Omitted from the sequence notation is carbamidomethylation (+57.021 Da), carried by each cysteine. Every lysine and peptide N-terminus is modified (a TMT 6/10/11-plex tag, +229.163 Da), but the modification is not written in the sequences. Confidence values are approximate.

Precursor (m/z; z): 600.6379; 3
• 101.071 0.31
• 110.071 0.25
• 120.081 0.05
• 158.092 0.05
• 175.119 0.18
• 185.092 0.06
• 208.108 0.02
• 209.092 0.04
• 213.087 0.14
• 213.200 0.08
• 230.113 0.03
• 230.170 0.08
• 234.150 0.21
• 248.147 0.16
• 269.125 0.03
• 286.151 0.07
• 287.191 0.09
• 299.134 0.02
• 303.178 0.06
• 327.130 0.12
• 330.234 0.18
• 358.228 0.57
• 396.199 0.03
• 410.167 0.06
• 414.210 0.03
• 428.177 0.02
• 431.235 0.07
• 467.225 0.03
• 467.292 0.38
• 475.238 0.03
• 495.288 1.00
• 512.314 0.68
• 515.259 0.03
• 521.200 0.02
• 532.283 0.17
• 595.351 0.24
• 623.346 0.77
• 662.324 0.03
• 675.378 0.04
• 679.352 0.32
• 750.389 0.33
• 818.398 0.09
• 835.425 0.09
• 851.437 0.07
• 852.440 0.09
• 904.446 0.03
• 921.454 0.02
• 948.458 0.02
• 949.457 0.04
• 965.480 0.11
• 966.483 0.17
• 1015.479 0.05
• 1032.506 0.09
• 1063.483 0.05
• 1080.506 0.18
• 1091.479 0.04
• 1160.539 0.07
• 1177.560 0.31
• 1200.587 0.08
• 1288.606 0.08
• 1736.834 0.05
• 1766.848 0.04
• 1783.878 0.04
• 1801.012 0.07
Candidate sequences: {"GAHQPDNTAFTQQR": "99%"}
Modifications: only the fixed ones | Elemental formula: C73[13C]4H119N24[15N]O25 | Precursor mass error: +0.3 ppm | Cleavages seen: 13 of 13 | Protein's organism: Homo sapiens | Neutral mass: 1798.892 Da
Assigned peaks: 495.288 is b(3), 623.346 is b(4), 358.228 is b(2), 467.292 is a(3), 750.389 is y(6), 679.352 is y(5), 1177.560 is y(10), 101.071 is immonium Q, 110.071 is immonium H, 595.351 is a(4), 175.119 is y(1), 1080.506 is y(9), 330.234 is a(2), 532.283 is y(4), 248.147 is b(3)^2, 213.087 is int PD, 327.130 is int PDN, 965.480 is y(8), 1032.506 is b(8)-H2O, 835.425 is b(6), 287.191 is b(1), 818.398 is b(6)-NH3, 230.170 is tag ion, 286.151 is y(2)-NH3, 851.437 is y(7), 1160.539 is y(10)-NH3, 431.235 is y(3), 185.092 is int PD-CO, 303.178 is y(2), 1063.483 is y(9)-NH3, 120.081 is immonium F, 158.092 is y(1)-NH3, 414.210 is y(3)-NH3, 475.238 is b(7)^2, 515.259 is y(4)-NH3, 230.113 is int TQ, 662.324 is y(5)-NH3, 428.177 is int PDNT, 948.458 is y(8)-NH3

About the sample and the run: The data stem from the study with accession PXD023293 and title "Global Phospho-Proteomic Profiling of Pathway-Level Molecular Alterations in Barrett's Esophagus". The sample was sourced from Homo sapiens. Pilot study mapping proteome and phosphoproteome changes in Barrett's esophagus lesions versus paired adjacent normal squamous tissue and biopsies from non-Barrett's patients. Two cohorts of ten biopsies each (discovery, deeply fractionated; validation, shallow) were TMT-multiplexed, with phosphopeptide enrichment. Proteolysis: trypsin. Mass spectrometer: Q Exactive HF-X. Peaks come from MaxQuant's processed lists, in which most multiply charged fragments are given as 1+.